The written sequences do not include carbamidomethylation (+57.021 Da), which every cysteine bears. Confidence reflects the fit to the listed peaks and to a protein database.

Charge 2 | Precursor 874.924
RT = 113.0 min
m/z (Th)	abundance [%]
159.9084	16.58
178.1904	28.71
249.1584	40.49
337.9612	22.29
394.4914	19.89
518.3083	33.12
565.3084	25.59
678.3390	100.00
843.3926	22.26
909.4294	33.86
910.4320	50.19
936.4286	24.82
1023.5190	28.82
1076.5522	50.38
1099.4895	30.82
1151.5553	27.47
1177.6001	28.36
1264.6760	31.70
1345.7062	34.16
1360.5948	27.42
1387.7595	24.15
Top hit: MSANPATGLLDPCVFR (90%)
PTMs: only the fixed ones | Monoisotopic mass: 1747.8386 Da | Intensity explained: 37% | Bonds covered: 5 of 15 | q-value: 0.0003 | Source protein: Early estrogen-induced gene 1 protein (EEIG1, Q5T9C2) | Measured neutral mass: 1747.833 Da | Order not fixed by the main ion series: M1-N4, P5-A6, G8-L9, L10-D11, P12-R16
Fragment annotation: 678.3390 -> y5 | 1076.5522 -> y9 | 1345.7062 -> y12 | 1177.6001 -> y10 | 1151.5553 -> b12-NH3 | 843.3926 -> b9

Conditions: The sample was obtained from Homo sapiens. Experimental condition: material: retinal pigment epithelium, organelle-enriched fraction; clinical group: no AMD (Minnesota Grading System stage 1). Protein cleavage by trypsin. Mass spectrometer: Orbitrap Fusion Lumos.